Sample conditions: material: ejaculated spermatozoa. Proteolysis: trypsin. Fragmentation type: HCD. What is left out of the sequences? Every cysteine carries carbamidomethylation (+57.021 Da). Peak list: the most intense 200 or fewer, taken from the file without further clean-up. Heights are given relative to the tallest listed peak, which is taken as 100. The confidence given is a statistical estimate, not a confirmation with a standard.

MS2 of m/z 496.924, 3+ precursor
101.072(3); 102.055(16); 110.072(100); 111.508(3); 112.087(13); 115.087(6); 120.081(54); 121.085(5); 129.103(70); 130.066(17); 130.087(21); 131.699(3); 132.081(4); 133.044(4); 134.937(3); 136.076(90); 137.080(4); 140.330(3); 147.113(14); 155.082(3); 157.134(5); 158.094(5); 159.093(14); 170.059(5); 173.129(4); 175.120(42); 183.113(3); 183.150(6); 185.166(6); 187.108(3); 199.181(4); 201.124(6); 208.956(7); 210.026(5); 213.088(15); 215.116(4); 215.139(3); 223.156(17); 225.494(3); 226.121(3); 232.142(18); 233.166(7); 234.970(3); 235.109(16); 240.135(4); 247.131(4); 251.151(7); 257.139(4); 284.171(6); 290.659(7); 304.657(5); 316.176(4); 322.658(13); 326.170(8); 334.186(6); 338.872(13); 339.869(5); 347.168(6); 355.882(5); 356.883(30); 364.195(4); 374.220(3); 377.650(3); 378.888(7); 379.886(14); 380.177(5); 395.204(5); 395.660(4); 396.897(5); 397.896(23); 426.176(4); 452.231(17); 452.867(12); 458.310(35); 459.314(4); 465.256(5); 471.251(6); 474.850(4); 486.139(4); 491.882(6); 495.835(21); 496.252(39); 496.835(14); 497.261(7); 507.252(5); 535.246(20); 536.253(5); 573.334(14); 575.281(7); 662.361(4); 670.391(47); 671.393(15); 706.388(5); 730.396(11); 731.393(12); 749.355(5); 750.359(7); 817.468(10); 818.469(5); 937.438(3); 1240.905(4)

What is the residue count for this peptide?
Residue count: 12.

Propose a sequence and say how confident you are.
{"HLM(ox)HHFPDLLGR": 0.99}

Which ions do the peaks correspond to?
110.072 -> imm(H), 112.087 -> imm(R-NH3), 120.081 -> imm(F), 121.085 -> imm(F) isotope, 158.094 -> y1-NH3, 175.120 -> y1, 215.116 -> y2-NH3, 223.156 -> a2, 232.142 -> y2, 251.151 -> b2, 326.170 -> internal PDL, 334.186 -> b3-CH4SO, 380.177 -> b3-H2O, 458.310 -> y4, 459.314 -> y4 isotope, 471.251 -> b4-CH4SO, 507.252 -> a4, 535.246 -> b4, 536.253 -> b4 isotope, 573.334 -> y5, 670.391 -> y6, 671.393 -> y6 isotope